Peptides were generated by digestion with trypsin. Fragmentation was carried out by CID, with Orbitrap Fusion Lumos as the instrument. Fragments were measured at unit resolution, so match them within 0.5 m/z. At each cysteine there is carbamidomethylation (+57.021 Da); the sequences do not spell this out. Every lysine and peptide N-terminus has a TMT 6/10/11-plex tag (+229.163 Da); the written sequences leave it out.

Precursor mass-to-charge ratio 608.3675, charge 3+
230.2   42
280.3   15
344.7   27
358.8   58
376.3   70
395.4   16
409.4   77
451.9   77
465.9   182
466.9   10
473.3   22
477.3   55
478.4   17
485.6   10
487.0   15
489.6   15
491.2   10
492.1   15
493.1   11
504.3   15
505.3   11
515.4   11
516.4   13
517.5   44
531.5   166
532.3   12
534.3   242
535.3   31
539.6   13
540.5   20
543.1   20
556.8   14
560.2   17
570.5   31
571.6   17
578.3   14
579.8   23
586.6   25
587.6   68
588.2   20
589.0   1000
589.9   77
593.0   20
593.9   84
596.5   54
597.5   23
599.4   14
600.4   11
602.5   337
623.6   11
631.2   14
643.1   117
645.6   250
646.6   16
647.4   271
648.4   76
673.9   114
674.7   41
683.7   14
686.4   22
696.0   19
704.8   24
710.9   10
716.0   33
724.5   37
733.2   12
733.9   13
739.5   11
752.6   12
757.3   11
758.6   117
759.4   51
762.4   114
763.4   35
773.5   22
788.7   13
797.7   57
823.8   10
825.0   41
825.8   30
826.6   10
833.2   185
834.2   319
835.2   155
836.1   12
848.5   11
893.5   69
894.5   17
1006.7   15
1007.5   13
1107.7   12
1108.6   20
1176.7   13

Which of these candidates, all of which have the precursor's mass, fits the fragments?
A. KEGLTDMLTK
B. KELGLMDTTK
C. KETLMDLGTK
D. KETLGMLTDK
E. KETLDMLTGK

Which one? C, KETLMDLGTK. Counting the matched b and y ions gives 10 for A, 9 for B, 19 for C, 13 for D and 16 for E.

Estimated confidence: 0.99
Fragment ions: y1 +K (376.3), y2 +T (477.3), y3 +G (534.3), y4 +L (647.4), y5 +D (762.4), y6 +M (893.5), b2^2+ +KE (358.8), b3^2+ +T (409.4), b4^2+ +L (465.9), b5^2+ +M (531.5), b6^2+ +D (589.0), b7^2+ +L (645.6), b8^2+ +G (673.9), b9^2+ +T (724.5), precursor-H2O^3+ (602.5), y2 13C (478.4), y3 13C (535.3), y4 13C (648.4), y5 13C (763.4), y6 13C (894.5)